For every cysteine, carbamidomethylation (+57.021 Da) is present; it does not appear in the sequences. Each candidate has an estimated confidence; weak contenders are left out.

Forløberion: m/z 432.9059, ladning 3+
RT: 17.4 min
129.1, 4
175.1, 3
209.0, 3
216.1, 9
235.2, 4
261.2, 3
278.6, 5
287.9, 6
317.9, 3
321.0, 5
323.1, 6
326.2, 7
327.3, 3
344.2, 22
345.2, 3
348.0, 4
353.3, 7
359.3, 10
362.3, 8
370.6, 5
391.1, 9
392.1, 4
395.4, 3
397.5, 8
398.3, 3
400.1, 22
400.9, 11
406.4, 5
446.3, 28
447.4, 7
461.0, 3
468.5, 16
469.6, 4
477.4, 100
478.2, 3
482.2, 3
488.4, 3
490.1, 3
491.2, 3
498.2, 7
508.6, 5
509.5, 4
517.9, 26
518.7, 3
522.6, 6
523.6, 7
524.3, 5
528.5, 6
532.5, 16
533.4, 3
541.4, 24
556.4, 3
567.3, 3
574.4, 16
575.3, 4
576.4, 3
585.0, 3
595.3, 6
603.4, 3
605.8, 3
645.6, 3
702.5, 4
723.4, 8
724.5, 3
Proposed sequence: SKQPGPGAQSALR
P(correct): 99%
Mods: none; Precursor mass error: +1.0 ppm; Cleavages seen: 8 of 12; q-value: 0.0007; From protein: 40S small subunit ribosomal protein uS11 (A0A7L5NT04); Stretches of unproven order: S1-K2, P4-G5, G7-A8, A11-L12
Peaks accounted for:
* 477.4 = y10 2+
* 446.3 = y4
* 541.4 = y11 2+
* 400.1 = y8 2+
* 344.2 = b3
* 532.5 = y11-H2O 2+
* 574.4 = y5
* 468.5 = y10-H2O 2+
* 359.3 = y3
* 216.1 = b2
* 362.3 = b8 2+
* 723.4 = b8
* 447.4 = y4 isotope
* 326.2 = b3-H2O
* 498.2 = b5
* 595.3 = b6
* 575.3 = y5 isotope
* 702.5 = y7
* 175.1 = y1
* 724.5 = b8 isotope

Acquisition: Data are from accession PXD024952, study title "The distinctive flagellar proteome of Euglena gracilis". This one is from Euglena gracilis. Sample conditions: strain: Z1; medium: Hutner's medium; material: flagellar fraction. The digesting enzyme was trypsin. Run on LTQ Orbitrap Velos, fragmented with CID. Low-resolution MS/MS; allow 0.5 m/z on fragment masses.